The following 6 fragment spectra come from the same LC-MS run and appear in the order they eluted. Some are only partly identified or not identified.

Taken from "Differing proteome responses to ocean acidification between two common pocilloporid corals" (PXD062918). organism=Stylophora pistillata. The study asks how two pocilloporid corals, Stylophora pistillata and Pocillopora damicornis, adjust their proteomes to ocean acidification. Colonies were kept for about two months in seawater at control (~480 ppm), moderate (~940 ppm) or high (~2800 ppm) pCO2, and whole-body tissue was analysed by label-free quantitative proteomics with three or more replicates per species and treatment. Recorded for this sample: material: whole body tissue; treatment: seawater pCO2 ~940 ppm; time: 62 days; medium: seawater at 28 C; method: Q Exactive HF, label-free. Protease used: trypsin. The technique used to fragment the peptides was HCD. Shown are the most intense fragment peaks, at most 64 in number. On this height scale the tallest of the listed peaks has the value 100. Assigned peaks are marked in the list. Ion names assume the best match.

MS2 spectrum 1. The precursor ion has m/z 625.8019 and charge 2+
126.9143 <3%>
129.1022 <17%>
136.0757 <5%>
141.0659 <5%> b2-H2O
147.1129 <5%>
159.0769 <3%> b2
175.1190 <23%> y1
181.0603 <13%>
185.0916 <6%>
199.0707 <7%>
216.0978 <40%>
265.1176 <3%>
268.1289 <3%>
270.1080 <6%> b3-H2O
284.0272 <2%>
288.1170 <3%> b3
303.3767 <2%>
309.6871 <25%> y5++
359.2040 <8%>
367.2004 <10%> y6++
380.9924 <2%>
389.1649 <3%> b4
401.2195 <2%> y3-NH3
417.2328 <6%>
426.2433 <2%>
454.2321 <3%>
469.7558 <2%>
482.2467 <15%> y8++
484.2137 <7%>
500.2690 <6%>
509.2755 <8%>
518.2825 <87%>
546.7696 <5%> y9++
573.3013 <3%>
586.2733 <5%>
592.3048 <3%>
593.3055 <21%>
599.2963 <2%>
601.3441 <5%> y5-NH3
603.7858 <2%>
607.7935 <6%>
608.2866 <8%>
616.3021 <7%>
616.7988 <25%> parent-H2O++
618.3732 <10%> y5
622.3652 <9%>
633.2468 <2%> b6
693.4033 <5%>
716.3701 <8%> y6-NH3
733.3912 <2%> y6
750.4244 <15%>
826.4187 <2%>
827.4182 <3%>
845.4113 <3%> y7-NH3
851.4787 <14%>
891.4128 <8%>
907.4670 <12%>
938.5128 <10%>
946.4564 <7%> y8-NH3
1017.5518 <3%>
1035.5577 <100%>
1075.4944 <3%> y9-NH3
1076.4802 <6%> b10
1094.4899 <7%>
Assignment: GTETEDSLSRR - 90%
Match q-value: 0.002; Source protein: guanylate kinase (Guk1, A0A2B4RZ67); Taxon: Stylophora pistillata

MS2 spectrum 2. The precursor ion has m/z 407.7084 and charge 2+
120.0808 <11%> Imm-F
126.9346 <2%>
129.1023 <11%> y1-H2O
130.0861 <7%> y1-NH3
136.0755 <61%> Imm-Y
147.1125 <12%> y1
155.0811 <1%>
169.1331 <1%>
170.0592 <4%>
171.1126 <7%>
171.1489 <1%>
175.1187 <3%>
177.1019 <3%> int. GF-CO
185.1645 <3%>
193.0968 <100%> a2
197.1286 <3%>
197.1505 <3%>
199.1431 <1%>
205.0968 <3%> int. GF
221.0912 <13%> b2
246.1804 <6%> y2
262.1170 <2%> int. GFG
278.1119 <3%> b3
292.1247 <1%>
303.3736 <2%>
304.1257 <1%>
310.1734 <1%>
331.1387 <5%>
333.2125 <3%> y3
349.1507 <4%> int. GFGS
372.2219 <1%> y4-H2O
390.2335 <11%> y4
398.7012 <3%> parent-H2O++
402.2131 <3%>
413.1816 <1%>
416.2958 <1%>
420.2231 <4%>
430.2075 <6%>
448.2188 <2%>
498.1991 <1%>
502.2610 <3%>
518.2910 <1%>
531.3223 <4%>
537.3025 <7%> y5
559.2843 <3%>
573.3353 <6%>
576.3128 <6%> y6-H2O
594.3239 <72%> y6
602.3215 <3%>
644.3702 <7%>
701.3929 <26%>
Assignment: GYGFGSVK - 95%
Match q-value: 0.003; Source protein: Voltage-dependent anion-selective channel protein 2 (VDAC2, A0A2B4RHR9); Taxon: Stylophora pistillata

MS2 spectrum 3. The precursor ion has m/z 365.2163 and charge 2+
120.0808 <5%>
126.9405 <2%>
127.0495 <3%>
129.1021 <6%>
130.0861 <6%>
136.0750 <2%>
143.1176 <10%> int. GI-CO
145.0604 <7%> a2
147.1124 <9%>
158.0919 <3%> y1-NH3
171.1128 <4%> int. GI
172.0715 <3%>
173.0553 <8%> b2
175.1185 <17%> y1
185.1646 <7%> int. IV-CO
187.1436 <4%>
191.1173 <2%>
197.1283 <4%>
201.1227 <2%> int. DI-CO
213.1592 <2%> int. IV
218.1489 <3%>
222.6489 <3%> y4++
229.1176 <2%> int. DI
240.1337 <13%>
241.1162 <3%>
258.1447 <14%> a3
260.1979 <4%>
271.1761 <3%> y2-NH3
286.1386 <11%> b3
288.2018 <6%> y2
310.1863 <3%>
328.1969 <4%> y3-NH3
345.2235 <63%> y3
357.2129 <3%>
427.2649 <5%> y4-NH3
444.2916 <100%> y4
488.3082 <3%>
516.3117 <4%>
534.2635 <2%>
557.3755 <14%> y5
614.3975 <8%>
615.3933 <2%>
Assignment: GDIVGIR - 40%; alternatively GDLVGLR - 40%

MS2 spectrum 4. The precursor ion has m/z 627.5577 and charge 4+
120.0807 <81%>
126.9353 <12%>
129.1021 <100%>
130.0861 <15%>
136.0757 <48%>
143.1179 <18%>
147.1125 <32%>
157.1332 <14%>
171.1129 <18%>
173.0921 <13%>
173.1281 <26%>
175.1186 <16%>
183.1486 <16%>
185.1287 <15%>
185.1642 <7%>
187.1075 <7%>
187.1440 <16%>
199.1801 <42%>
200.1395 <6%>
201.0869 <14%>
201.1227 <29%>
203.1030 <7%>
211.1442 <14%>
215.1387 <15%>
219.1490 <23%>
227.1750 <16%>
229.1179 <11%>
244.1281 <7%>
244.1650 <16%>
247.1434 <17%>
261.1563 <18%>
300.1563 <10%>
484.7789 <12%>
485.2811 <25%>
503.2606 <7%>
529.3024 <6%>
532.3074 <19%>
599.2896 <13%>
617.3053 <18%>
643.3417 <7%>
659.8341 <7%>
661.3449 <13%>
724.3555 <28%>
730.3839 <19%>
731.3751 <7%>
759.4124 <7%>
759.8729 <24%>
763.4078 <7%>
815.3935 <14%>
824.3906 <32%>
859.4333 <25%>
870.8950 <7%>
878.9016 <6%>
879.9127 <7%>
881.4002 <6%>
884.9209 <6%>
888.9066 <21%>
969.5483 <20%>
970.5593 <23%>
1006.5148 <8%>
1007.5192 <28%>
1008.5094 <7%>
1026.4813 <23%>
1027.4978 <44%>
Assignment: unknown

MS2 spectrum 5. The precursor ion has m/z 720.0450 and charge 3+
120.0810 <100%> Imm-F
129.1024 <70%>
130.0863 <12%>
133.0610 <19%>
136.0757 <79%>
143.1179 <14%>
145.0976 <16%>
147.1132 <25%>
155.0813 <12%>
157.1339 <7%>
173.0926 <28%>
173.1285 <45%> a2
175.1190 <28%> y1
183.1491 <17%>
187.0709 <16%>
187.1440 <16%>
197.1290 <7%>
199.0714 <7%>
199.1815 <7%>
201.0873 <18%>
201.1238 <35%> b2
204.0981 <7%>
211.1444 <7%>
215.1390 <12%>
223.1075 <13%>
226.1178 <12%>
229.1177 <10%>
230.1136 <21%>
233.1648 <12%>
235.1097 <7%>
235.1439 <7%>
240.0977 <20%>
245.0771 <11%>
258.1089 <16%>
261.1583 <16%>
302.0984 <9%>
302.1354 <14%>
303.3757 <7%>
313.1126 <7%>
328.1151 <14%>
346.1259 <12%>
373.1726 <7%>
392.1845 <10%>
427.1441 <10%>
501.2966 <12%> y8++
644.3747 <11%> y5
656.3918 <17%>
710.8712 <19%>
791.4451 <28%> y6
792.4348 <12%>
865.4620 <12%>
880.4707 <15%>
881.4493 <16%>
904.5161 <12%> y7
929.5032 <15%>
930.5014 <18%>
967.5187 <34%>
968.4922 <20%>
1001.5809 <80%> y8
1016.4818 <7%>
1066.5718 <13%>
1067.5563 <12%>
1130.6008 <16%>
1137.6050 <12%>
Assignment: TVNDTIQQQEPLFEQLVR - 90%
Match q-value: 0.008; Source protein: Microtubule-actin cross-linking factor 1, isoforms 1/2/3/5 (MACF1, A0A2B4SNH0); Taxon: Stylophora pistillata

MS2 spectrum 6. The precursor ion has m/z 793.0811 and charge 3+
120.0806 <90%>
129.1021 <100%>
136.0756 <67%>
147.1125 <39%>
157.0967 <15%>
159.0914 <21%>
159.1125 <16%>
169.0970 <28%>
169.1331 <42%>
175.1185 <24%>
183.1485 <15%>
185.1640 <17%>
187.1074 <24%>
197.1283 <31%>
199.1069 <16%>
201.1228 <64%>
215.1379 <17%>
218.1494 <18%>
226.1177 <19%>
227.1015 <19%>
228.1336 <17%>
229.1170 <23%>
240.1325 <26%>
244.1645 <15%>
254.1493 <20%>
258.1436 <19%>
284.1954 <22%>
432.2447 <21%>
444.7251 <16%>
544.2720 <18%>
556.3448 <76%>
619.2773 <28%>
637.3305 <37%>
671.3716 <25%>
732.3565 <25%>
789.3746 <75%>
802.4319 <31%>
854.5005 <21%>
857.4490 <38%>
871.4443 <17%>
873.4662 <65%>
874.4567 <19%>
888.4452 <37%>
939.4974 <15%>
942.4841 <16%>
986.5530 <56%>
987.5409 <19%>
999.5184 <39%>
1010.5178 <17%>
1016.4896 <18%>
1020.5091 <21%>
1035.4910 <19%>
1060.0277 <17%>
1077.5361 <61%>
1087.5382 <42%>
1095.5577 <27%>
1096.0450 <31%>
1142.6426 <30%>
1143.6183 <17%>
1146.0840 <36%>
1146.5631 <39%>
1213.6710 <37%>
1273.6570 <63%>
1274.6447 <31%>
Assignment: unknown